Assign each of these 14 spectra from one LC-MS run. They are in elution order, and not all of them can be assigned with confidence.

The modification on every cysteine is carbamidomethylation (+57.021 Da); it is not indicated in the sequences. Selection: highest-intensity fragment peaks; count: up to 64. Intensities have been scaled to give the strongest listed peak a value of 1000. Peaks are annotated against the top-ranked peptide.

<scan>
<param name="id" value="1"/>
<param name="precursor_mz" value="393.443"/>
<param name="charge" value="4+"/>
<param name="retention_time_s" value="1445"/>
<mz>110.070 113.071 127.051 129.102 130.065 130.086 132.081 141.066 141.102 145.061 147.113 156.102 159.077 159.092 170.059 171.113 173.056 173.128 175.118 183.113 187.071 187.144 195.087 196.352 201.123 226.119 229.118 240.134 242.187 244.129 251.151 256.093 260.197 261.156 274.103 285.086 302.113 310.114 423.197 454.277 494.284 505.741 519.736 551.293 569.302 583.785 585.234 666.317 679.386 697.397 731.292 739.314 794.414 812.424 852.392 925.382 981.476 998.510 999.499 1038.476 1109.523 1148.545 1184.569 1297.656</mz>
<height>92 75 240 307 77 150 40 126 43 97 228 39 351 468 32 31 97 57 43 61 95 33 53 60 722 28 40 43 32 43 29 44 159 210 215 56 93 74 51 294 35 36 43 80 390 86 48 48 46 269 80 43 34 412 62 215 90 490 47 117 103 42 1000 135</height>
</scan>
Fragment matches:
141.066  b_2-H2O+
159.077  b_2+
175.118  y_1+
256.093  b_3-H2O+
274.103  b_3+
505.741  y_8-H2O++
583.785  y_10-H2O++
1184.569  y_10+
1297.656  y_11+
Top candidate: ASDLGVNDNVYFTR
How sure: moderate
Alternative assignments: none
Measured neutral mass: 1569.743 Da

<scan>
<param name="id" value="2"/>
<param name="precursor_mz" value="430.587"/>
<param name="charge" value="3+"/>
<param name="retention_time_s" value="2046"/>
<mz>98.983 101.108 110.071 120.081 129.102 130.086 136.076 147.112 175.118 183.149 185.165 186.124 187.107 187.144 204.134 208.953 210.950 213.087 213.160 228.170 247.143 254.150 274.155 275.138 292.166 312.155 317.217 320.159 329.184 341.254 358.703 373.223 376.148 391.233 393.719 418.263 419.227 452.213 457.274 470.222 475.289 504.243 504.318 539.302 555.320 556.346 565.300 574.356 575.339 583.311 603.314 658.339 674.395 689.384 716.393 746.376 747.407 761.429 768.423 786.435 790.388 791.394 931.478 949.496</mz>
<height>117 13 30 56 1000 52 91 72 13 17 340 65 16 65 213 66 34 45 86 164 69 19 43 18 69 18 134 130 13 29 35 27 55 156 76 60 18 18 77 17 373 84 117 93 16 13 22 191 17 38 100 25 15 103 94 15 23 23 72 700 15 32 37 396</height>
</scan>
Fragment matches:
101.108  K immonium
129.102  y_1-H2O+
130.086  y_1-NH3+
136.076  Y immonium
147.112  y_1+
185.165  a_2+
186.124  y_2-H2O+
187.107  y_2-NH3+
204.134  y_2+
213.087  int(PD)
213.160  b_2+
228.170  int(VK)
292.166  int(KY)
312.155  int(PDV)
317.217  y_3+
329.184  int(GTLG)
341.254  b_3+
358.703  b_6++
376.148  int(YPD)
391.233  int(VKY)
393.719  y_8++
418.263  y_4+
457.274  y_5-H2O+
470.222  int(PDVGT)
475.289  y_5+
504.243  int(KYPD)
504.318  b_4+
539.302  y_10++
556.346  y_6-H2O+
574.356  y_6+
583.311  int(PDVGTL)
689.384  y_7+
716.393  b_6+
768.423  y_8-H2O+
786.435  y_8+
931.478  y_9-H2O+
949.496  y_9+
Top candidate: IVKYPDVGTLGK
How sure: very high
Alternative assignments: none
Formula: C60H100N14O17; Measured neutral mass: 1288.739 Da

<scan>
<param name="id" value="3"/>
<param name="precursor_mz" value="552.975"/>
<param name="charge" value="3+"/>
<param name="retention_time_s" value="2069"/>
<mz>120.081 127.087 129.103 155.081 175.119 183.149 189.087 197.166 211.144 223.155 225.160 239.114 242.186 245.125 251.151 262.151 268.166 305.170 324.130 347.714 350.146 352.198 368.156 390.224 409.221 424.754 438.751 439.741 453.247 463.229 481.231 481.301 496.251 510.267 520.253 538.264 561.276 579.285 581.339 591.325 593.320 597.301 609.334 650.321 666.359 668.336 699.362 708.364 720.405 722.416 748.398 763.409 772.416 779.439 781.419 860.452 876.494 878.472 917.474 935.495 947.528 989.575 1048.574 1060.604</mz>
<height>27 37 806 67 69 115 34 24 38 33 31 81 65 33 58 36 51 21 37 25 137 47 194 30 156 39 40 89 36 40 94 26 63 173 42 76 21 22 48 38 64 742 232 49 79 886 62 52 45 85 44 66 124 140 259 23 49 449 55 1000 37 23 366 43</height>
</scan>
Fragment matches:
120.081  F immonium
127.087  int(GP-CO)
155.081  int(GP)
175.119  y_1+
183.149  int(PL-CO)
189.087  int(ST)
211.144  int(PL)
223.155  int(HL-CO)
225.160  b_2-NH3+
239.114  int(TH)
242.186  b_2+
245.125  y_2-NH3+
251.151  int(HL)
262.151  y_2+
268.166  int(LGP)
305.170  b_5++
350.146  int(ETH-H2O)
352.198  int(THL)
368.156  int(ETH)
390.224  b_7++
409.221  y_3+
438.751  b_8++
439.741  y_8++
496.251  int(KETH)
510.267  y_4+
579.285  y_5-H2O+
581.339  a_5+
591.325  b_5-H2O+
593.320  y_11++
597.301  y_5+
609.334  b_5+
650.321  y_6-H2O+
668.336  y_6+
699.362  y_13-H2O++
708.364  y_13++
722.416  b_6+
763.409  y_7-H2O+
772.416  y_14++
779.439  b_7+
781.419  y_7+
860.452  y_8-H2O+
876.494  b_8+
878.472  y_8+
917.474  y_9-H2O+
935.495  y_9+
989.575  b_9+
1048.574  y_10+
1060.604  b_10+
Top candidate: LKETHLGPLASTFSR
How sure: very high
Alternative assignments: none
Formula: C74H121N21O22; Measured neutral mass: 1655.903 Da

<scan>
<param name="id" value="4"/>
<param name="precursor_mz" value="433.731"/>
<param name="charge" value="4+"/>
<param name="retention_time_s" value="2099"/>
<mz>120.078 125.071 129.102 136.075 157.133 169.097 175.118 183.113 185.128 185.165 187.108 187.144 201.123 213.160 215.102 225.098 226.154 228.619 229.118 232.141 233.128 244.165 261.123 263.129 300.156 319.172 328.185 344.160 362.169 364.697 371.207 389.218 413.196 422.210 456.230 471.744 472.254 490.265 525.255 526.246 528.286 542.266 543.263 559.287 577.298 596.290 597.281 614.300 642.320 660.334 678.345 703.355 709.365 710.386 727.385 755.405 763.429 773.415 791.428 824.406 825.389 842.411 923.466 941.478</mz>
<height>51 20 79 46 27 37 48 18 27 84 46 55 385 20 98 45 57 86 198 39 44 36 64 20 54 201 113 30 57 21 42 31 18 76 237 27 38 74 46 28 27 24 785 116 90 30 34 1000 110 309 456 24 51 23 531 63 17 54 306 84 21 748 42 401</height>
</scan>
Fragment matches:
136.075  Y immonium
157.133  int(LA-CO)
175.118  y_1+
185.128  int(LA)
185.165  int(LV-CO)
187.108  int(VD-CO)
201.123  int(DL-CO)
213.160  int(LV)
215.102  int(VD)
225.098  int(SH)
226.154  b_2+
228.619  y_4++
229.118  int(DL)
232.141  y_2+
233.128  int(PY-CO)
261.123  int(PY)
263.129  y_5-H2O++
300.156  int(DLA)
319.172  y_3+
328.185  int(LVD)
344.160  int(PYT-H2O)
362.169  int(PYT)
371.207  b_3-H2O+
389.218  b_3+
413.196  y_8-NH3++
456.230  y_4+
472.254  b_4-H2O+
490.265  b_4+
525.255  y_5-H2O+
543.263  y_5+
559.287  b_5-H2O+
577.298  b_5+
596.290  y_6-H2O+
614.300  y_6+
660.334  b_6-H2O+
678.345  b_6+
727.385  y_7+
763.429  a_7+
773.415  b_7-H2O+
791.428  b_7+
824.406  y_8-H2O+
825.389  y_8-NH3+
842.411  y_8+
923.466  y_9-H2O+
941.478  y_9+
Top candidate: KPYTSTLVDLASHSGR
How sure: very high
Alternative assignments: none
Formula: C75H122N22O25; Measured neutral mass: 1730.895 Da

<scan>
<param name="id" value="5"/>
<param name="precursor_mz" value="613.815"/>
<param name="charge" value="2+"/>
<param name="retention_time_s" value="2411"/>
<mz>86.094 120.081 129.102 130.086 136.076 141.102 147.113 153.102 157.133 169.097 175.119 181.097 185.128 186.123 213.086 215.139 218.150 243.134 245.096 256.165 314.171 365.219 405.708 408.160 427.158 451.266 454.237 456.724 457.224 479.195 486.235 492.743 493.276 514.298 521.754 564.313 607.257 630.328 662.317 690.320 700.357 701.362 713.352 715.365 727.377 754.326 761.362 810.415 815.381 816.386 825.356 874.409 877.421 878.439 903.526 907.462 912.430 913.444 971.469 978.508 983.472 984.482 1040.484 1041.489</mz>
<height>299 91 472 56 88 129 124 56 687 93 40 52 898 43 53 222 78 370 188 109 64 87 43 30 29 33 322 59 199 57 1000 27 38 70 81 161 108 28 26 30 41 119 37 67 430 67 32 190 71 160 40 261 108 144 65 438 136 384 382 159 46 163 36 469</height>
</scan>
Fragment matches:
86.094  L/I immonium
120.081  F immonium
129.102  y_1-H2O+
130.086  y_1-NH3+
136.076  Y immonium
141.102  int(AP-CO)
147.113  y_1+
157.133  a_2+
169.097  int(AP)
185.128  b_2+
218.150  y_2+
245.096  int(PM(ox))
256.165  b_3+
365.219  y_3+
408.160  int(PM(ox)Y)
454.237  y_8-CH4SO++
479.195  int(APM(ox)Y)
486.235  y_8++
493.276  y_4+
521.754  y_9++
564.313  y_5+
607.257  int(PM(ox)YAQ)
727.377  y_6+
754.326  int(PM(ox)YAQF)
810.415  y_7-CH4SO+
874.409  y_7+
907.462  y_8-CH4SO+
971.469  y_8+
978.508  y_9-CH4SO+
Top candidate: AIAPM(ox)YAQFAK
How sure: very high
Alternative assignments: none
Formula: C57H87N13O15S; Measured neutral mass: 1225.615 Da

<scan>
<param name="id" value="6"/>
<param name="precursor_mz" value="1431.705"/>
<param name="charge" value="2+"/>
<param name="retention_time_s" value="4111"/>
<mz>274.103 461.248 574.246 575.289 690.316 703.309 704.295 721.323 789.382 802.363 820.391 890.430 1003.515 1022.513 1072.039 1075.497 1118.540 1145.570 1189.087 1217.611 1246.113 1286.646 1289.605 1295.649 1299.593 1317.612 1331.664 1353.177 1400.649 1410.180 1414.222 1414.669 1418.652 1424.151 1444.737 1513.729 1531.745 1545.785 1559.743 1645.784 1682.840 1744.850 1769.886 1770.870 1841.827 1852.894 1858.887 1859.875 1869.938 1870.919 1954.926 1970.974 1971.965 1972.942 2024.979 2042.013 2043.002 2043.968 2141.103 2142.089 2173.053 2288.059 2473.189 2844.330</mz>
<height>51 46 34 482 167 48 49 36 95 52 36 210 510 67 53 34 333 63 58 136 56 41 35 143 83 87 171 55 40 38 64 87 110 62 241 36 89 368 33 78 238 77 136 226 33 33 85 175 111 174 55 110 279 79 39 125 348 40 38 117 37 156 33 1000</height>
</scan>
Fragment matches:
274.103  b_3+
461.248  y_4+
574.246  b_6+
575.289  y_5+
690.316  y_6+
703.309  b_7-H2O+
704.295  b_7-NH3+
721.323  b_7+
789.382  y_7+
802.363  b_8-H2O+
820.391  b_8+
890.430  y_8+
1003.515  y_9+
1075.497  b_11-H2O+
1118.540  y_10+
1217.611  y_11+
1286.646  y_24-NH3++
1289.605  a_13+
1299.593  b_13-H2O+
1317.612  b_13+
1331.664  y_12+
1400.649  b_14-H2O+
1418.652  b_14+
1444.737  y_13+
1513.729  b_15-H2O+
1531.745  b_15+
1545.785  y_14+
1645.784  b_16+
1682.840  y_15+
1744.850  b_17+
1769.886  y_16+
1852.894  y_17-H2O+
1859.875  b_18+
1870.919  y_17+
1954.926  b_19-H2O+
1971.965  y_18+
1972.942  b_19+
2024.979  y_19-H2O+
2043.002  y_19+
2142.089  y_20+
2173.053  b_21+
2473.189  y_23-NH3+
Top candidate: SADVNSFVATTSHTLNVDLTVDNSQAR
How sure: very high
Alternative assignments: none
Formula: C119H192N36O46; Measured neutral mass: 2861.395 Da

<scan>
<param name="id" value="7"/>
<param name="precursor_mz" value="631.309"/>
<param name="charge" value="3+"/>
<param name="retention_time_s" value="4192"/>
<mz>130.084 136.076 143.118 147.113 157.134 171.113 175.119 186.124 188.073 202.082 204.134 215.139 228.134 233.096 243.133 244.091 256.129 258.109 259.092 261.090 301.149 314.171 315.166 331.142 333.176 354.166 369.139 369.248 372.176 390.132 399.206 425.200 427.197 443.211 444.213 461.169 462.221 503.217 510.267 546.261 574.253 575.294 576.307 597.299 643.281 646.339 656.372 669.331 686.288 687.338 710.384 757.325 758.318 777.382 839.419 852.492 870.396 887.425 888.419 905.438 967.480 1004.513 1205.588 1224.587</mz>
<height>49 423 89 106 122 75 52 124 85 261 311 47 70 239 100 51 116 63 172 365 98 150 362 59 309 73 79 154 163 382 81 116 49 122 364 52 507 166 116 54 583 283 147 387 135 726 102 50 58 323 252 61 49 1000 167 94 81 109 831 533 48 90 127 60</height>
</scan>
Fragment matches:
130.084  y_1-NH3+
147.113  y_1+
186.124  y_2-H2O+
202.082  int(SN)
204.134  y_2+
215.139  int(EL-CO)
228.134  int(VQ)
233.096  a_2+
243.133  int(EL)
259.092  int(EE)
261.090  b_2+
301.149  int(SNV)
314.171  int(ELA)
315.166  y_3-H2O+
331.142  int(QMA)
333.176  y_3+
354.166  int(EEL-H2O)
372.176  int(EEL)
390.132  b_3+
443.211  int(EELA)
444.213  y_4-H2O+
462.221  y_4+
503.217  b_4+
546.261  a_5+
574.253  b_5+
646.339  y_6+
669.331  b_6-H2O+
687.338  b_6+
777.382  y_7+
870.396  b_8-H2O+
887.425  y_8-H2O+
888.419  b_8+
905.438  y_8+
1004.513  y_9+
1205.588  y_11+
Top candidate: MEELAISNVQMAIEEGK
How sure: very high
Alternative assignments: none
Formula: C79H134N20O29S2; Measured neutral mass: 1890.905 Da

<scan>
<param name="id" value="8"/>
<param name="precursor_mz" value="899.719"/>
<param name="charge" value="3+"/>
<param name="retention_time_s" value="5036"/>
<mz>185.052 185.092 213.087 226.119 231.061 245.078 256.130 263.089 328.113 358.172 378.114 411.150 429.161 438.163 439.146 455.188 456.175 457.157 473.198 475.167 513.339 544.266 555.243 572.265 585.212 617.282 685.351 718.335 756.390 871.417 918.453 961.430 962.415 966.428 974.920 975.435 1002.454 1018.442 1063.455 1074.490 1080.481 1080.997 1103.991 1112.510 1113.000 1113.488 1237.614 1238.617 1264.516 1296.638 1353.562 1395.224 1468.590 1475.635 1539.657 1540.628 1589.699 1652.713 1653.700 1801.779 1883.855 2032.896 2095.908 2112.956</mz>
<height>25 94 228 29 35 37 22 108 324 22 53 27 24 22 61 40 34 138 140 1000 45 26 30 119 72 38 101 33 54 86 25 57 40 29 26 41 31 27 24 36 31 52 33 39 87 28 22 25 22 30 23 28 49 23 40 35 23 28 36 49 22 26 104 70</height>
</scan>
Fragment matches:
185.092  int(PD-CO)
213.087  int(PD)
226.119  int(QP)
231.061  int(DD)
245.078  y_2-H2O+
263.089  y_2+
328.113  int(PDD)
358.172  b_3+
378.114  y_3+
455.188  b_4-H2O+
456.175  b_4-NH3+
457.157  y_4-H2O+
473.198  b_4+
475.167  y_4+
555.243  b_5-NH3+
572.265  b_5+
585.212  y_5-H2O+
685.351  b_6+
756.390  b_7+
871.417  b_8+
1002.454  b_9+
1063.455  y_18++
1589.699  b_14-NH3+
1883.855  b_17-CH4SO+
Top candidate: NDKDVLADMM(ox)LNETHGFFQPDDE
How sure: moderate
Alternative assignments: NDKDVLADM(ox)MLNETHGFFQPDDE (very low)
Localization is not certain.
Measured neutral mass: 2696.135 Da

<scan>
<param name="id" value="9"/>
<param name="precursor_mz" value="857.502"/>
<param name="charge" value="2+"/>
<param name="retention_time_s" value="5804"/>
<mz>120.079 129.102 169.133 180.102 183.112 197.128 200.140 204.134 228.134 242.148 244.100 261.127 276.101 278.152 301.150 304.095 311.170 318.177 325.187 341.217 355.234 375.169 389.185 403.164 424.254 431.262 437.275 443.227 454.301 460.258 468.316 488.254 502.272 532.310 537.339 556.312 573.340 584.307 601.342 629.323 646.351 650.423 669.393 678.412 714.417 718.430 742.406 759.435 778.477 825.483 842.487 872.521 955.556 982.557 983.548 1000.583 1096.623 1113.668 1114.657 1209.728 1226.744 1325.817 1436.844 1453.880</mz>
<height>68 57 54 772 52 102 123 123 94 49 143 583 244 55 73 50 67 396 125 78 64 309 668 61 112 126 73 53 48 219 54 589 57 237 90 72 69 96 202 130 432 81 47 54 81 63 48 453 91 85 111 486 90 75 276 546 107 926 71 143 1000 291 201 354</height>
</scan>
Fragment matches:
129.102  y_1-H2O+
197.128  b_2-CH4SO+
200.140  int(QV-CO)
204.134  y_2+
228.134  int(QV)
242.148  int(LQ)
261.127  b_2+
276.101  int(M(ox)Q)
301.150  y_3-NH3+
318.177  y_3+
325.187  b_3-CH4SO+
341.217  int(QVL)
355.234  int(LLQ)
375.169  int(M(ox)QV)
389.185  b_3+
424.254  b_4-CH4SO+
431.262  y_4+
443.227  int(NTIN)
454.301  int(QVLL)
460.258  a_4+
468.316  int(LLQL)
488.254  b_4+
532.310  y_5+
537.339  b_5-CH4SO+
573.340  a_5+
584.307  b_5-NH3+
601.342  b_5+
629.323  y_6-NH3+
646.351  y_6+
650.423  b_6-CH4SO+
714.417  b_6+
718.430  y_13-H2O++
742.406  y_7-NH3+
759.435  y_7+
778.477  b_7-CH4SO+
842.487  b_7+
872.521  y_8+
955.556  b_8+
983.548  y_9-NH3+
1000.583  y_9+
1113.668  y_10+
1209.728  y_11-NH3+
1226.744  y_11+
1325.817  y_12+
1436.844  y_13-NH3+
1453.880  y_13+
Top candidate: IM(ox)QVLLQLLNTINGK
How sure: very high
Alternative assignments: none
Formula: C76H136N20O22S; Measured neutral mass: 1712.989 Da

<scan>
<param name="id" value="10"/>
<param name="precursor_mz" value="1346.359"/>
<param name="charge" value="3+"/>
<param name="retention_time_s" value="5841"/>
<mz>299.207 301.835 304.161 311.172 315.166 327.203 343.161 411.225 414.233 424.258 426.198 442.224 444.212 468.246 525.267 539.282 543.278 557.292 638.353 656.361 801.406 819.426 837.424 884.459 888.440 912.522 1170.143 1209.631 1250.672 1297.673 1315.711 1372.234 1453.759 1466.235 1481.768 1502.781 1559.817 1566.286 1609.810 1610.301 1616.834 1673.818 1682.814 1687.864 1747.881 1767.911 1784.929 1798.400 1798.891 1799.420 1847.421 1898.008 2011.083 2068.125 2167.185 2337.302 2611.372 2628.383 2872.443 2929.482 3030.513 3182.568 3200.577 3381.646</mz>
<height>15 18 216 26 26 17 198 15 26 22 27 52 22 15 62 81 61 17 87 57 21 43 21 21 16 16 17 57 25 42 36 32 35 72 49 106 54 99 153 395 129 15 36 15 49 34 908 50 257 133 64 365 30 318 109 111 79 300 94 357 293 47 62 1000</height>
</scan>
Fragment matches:
304.161  y_2+
315.166  a_4+
327.203  int(VGAV)
343.161  b_4+
414.233  a_5+
442.224  b_5+
525.267  b_6-H2O+
543.278  b_6+
638.353  b_7-H2O+
656.361  b_7+
801.406  b_8-H2O+
819.426  b_8+
837.424  y_6+
884.459  y_17-NH3++
888.440  b_9-H2O+
1209.631  y_10+
1250.672  y_24++
1372.234  y_26++
1502.781  y_13+
1559.817  y_14+
1566.286  y_30++
1609.810  y_31++
1610.301  y_31++ isotope
1616.834  y_15+
1682.814  y_32-NH3++
1687.864  y_16+
1747.881  y_33++
1767.911  y_17-NH3+
1784.929  y_17+
1798.400  y_34++
1898.008  y_18+
2011.083  y_19+
2068.125  y_20+
2167.185  y_21+
2337.302  y_23+
2611.372  y_25-NH3+
2628.383  y_25+
2872.443  y_27+
2929.482  b_30+
3030.513  b_31+
3182.568  b_33-H2O+
3200.577  b_33+
3381.646  y_32+
Top candidate: DVGAVTLYSTTGEDQYGLVGILPAGGPPVTTAVYVRDER
How sure: very high
Alternative assignments: none
Formula: C179H282N46O60; Measured neutral mass: 4036.055 Da

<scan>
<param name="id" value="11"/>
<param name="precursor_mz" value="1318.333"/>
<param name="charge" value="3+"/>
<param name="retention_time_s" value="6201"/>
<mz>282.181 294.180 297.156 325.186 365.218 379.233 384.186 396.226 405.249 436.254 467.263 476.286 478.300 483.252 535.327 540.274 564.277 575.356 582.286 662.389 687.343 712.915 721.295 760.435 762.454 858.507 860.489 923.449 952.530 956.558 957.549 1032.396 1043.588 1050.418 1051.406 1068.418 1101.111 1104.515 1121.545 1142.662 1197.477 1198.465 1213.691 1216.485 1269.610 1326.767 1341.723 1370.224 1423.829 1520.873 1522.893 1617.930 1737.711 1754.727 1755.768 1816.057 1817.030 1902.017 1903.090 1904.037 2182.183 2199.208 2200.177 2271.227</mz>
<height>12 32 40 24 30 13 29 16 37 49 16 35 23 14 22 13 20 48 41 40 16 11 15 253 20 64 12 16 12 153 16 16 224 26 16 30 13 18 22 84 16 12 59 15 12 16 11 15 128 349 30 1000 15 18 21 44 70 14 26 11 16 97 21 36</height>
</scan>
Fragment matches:
282.181  int(PLA)
294.180  y_2+
297.156  int(PAQ)
325.186  int(VPQ)
365.218  y_3+
379.233  int(PPLA)
384.186  int(PAQS)
396.226  int(LNAP)
405.249  int(PPPL)
436.254  y_4+
467.263  int(PQVAA)
476.286  int(PPPLA)
478.300  int(PPLAV)
483.252  int(PSLNA)
535.327  y_5+
575.356  int(PPPLAV)
582.286  int(PAQSPT)
721.295  b_7-H2O+
760.435  y_7+
956.558  y_9+
1043.588  y_10+
1050.418  b_10-H2O+
1051.406  b_10-NH3+
1068.418  b_10+
1142.662  y_11+
1197.477  b_11-H2O+
1198.465  b_11-NH3+
1213.691  y_12+
1326.767  y_13+
1423.829  y_14+
1520.873  y_15+
1617.930  y_16+
1737.711  b_17-NH3+
1816.057  y_18+
1903.090  y_19+
2182.183  y_22-NH3+
2199.208  y_22+
Top candidate: SMSGQTFDDVFGPSLNAPAQSPTPPPLAVSPVPQVAAFK
How sure: high
Alternative assignments: none
Formula: C179H274N44O55S; Measured neutral mass: 3951.977 Da

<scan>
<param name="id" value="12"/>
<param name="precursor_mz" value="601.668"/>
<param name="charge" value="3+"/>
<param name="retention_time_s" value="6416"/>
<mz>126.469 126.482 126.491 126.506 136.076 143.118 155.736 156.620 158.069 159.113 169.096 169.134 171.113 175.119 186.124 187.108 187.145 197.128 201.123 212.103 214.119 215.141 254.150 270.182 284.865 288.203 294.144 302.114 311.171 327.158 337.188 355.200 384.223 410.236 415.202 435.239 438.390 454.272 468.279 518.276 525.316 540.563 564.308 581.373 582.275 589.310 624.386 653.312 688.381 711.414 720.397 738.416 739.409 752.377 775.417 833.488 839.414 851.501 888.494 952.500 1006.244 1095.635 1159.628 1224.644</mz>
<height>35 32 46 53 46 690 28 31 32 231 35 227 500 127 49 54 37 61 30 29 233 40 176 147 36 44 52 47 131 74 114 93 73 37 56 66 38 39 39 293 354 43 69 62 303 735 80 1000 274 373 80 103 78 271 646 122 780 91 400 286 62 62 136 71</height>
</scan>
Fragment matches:
143.118  a_2+
159.113  int(SV-CO)
169.096  int(SV-H2O)
169.134  int(PV-CO)
171.113  b_2+
175.119  y_1+
186.124  int(VN-CO)
187.108  int(SV)
187.145  int(TI-CO)
197.128  int(PV)
201.123  int(LS)
212.103  int(NP)
214.119  int(VN)
215.141  int(TI)
254.150  int(PVG)
270.182  b_3+
288.203  y_2+
311.171  int(VNP)
327.158  y_5++
355.200  int(PVGT)
384.223  b_4+
435.239  y_3+
468.279  int(PVGTI)
518.276  y_4-CH4SO+
582.275  y_4+
589.310  y_5-CH4SO+
653.312  y_5+
688.381  y_6-CH4SO+
738.416  b_8+
752.377  y_6+
775.417  y_7-CH4SO+
833.488  b_9-H2O+
839.414  y_7+
851.501  b_9+
888.494  y_8-CH4SO+
952.500  y_8+
Top candidate: GIVNPVGTILSVAM(ox)M(ox)LR
How sure: very high
Alternative assignments: none
Formula: C78H139N21O23S2; Measured neutral mass: 1801.982 Da

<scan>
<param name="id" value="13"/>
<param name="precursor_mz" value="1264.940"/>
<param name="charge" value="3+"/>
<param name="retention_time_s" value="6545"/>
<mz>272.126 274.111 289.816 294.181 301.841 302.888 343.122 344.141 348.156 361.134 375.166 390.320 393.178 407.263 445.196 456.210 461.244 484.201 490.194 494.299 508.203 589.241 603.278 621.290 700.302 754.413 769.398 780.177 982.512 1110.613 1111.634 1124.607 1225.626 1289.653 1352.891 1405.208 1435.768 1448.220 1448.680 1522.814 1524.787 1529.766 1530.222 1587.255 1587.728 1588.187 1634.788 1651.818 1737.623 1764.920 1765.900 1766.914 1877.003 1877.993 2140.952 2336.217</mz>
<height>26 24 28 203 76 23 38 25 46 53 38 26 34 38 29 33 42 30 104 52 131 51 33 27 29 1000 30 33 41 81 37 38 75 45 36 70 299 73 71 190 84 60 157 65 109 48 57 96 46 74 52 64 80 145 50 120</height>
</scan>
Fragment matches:
272.126  int(DGV)
294.181  y_2+
344.141  int(DLD)
348.156  int(PYS)
361.134  int(SGTD)
375.166  b_4-H2O+
393.178  b_4+
407.263  y_3+
490.194  b_5-H2O+
494.299  y_4+
508.203  b_5+
603.278  b_6-H2O+
621.290  b_6+
754.413  y_6+
982.512  y_8+
1110.613  y_9+
1225.626  y_10+
1435.768  y_12+
1522.814  y_13+
1634.788  y_29-NH3++
1764.920  y_15+
1877.993  y_16+
Top candidate: FSGTDLDYSDDELGEDGVLLESPLDKLDPYSIFK
How sure: high
Alternative assignments: none
Formula: C170H254N36O62; Measured neutral mass: 3791.798 Da

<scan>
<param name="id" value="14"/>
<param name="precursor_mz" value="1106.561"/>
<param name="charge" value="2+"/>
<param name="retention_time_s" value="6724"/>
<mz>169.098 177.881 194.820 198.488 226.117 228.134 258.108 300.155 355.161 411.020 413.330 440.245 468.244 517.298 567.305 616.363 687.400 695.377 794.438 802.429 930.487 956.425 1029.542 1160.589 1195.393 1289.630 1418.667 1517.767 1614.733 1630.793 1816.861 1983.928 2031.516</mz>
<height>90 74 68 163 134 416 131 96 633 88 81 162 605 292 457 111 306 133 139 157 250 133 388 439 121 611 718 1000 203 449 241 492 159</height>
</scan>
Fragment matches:
169.098  int(PA)
226.117  int(QP)
228.134  b_2+
258.108  int(EQ)
300.155  int(GEI)
355.161  int(PAGE)
468.244  int(PAGEI)
517.298  y_4+
616.363  y_5+
687.400  y_6+
695.377  b_7+
794.438  b_8+
802.429  y_7+
930.487  y_8+
1029.542  y_9+
1160.589  y_10+
1289.630  y_11+
1418.667  y_12+
1517.767  y_13+
Top candidate: VQPAGEIVEEMVQDAVEQLK
How sure: very high
Alternative assignments: none
Formula: C95H158N24O34S; Measured neutral mass: 2211.107 Da

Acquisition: The origin of the sample is Sordaria macrospora. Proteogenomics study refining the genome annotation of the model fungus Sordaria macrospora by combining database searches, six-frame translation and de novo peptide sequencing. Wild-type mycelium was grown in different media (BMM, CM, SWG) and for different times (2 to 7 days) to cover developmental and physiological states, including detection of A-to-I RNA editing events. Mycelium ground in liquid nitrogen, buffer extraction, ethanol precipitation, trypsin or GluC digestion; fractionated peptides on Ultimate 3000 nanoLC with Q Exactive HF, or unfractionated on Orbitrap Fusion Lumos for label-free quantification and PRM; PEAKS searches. Protein cleavage by trypsin.